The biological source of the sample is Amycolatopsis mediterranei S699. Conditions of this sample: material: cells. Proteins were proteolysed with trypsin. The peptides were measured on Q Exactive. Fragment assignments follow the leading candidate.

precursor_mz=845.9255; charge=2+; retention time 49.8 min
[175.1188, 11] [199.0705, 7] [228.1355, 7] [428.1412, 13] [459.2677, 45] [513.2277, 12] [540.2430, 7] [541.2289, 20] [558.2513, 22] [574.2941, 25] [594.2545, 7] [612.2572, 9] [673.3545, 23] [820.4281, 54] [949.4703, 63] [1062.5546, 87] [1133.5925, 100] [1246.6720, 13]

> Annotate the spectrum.
y1+ (175.1188), y4+ (459.2677), y5+ (574.2941), y6+ (673.3545), y7+ (820.4281), y8+ (949.4703), y9+ (1062.5546), y10+ (1133.5925), y11+ (1246.6720), b6+ (558.2513), b5-NH3+ (428.1412), b6-H2O+ (540.2430), b6-NH3+ (541.2289), b7-NH3+ (612.2572), internal-NL (228.1355)

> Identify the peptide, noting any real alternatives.
GGSENLALEFVDQGVR (high)

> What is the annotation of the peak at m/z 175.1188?
At m/z 175.1188 the ion is y1+, which denotes the last residue (R), charge 1+.